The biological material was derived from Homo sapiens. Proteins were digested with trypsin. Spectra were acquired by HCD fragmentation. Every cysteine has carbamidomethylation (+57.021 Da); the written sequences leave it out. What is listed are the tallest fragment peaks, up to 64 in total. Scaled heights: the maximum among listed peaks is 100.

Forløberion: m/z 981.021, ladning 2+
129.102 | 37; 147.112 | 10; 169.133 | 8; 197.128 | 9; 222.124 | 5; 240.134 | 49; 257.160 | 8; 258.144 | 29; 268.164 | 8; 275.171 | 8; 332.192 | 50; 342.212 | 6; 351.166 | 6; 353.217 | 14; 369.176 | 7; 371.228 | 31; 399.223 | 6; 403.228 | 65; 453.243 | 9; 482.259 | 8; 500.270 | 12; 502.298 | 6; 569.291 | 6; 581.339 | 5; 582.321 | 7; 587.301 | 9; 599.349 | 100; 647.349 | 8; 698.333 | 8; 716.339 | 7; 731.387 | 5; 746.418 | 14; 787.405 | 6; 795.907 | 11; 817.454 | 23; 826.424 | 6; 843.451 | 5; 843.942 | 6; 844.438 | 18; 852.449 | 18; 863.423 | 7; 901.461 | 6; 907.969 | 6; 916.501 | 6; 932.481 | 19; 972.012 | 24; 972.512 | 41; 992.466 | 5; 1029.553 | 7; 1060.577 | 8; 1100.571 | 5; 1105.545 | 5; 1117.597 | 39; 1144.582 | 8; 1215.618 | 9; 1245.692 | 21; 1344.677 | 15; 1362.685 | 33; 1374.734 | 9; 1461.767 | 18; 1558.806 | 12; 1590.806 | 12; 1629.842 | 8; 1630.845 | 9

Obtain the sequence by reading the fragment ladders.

Neutral precursor mass: 1960.027 Da, from m/z 981.021 at charge 2+.

Here is the y series, read from the C-terminus and starting from water plus a proton (19.018):
y1 147.112: +128.094 = K
y2 275.171: +128.059 = Q
y3 332.192: +57.021 = G
y4 403.228: +71.036 = A
y5 502.298: +99.070 = V
y6 599.349: +97.051 = P
y7 746.418: +147.069 = F
y8 817.454: +71.036 = A
y9 932.481: +115.027 = D
y10 1060.577: +128.096 = K
y11 1117.597: +57.020 = G
y12 1245.692: +128.095 = K
y13 1374.734: +129.042 = E
y14 1461.767: +87.033 = S
y15 1590.806: +129.039 = E
From the final y ion to the whole peptide (MH+): 370.23 = a gap (residues unknown)

Stepping through the b ions from the N-terminus, beginning from a proton (1.007):
b2 258.144: +257.137 = tentatively E + K, or R + T, order unknown
b3 371.228: +113.084 = L/I
b4 500.270: +129.042 = E
b5 587.301: +87.031 = S
b6 716.339: +129.038 = E
b7 844.438: +128.099 = K
b8 901.461: +57.023 = G
b9 1029.553: +128.092 = K
b10 1144.582: +115.029 = D
b11 1215.618: +71.036 = A
b12 1362.685: +147.067 = F
b14 1558.806: +196.121 = tentatively P + V, order unknown
b15 1629.842: +71.036 = A
Last b -> MH+ - H2O (whole peptide): 313.18 = a gap (residues unknown)

Sequence with mass gaps: (257.137 Da)LESEKGKDAFPVAGQK. L = Leu or Ile.

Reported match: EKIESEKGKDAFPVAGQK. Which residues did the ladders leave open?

- EK: calculated 257.138, observed 257.137
Its calculated mass is 1960.027 Da, and the precursor gives 1960.027.

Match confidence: confident
Fragment assignments:
* 129.10 = y1-H2O
* 147.11 = y1
* 169.13 = int(PV-CO)
* 197.13 = int(PV)
* 240.13 = b2-H2O
* 257.16 = y2-H2O
* 258.14 = b2
* 268.16 = int(PVA)
* 275.17 = y2
* 332.19 = y3
* 353.22 = b3-H2O
* 371.23 = b3
* 403.23 = y4
* 453.24 = int(PVAGQ)
* 482.26 = b4-H2O
* 500.27 = b4
* 502.30 = y5
* 569.29 = b5-H2O
* 582.32 = y6-NH3
* 587.30 = b5
* 599.35 = y6
* 698.33 = b6-H2O
* 716.34 = b6
* 731.39 = y14++
* 746.42 = y7
* 795.91 = y15++
* 817.45 = y8
* 826.42 = b7-H2O
* 843.45 = y16-H2O++
* 843.94 = b16++
* 844.44 = b7
* 852.45 = y16++
* 901.46 = b8
* 907.97 = b17++
* 916.50 = y17++
* 932.48 = y9
* 972.01 = prec-H2O++
* 972.51 = prec-NH3++
* 1029.55 = b9
* 1060.58 = y10
* 1100.57 = y11-NH3
* 1117.60 = y11
* 1144.58 = b10
* 1215.62 = b11
* 1245.69 = y12
* 1344.68 = b12-H2O
* 1362.69 = b12
* 1374.73 = y13
* 1461.77 = y14
* 1558.81 = b14
* 1590.81 = y15
* 1629.84 = b15
* 1630.85 = b15 13C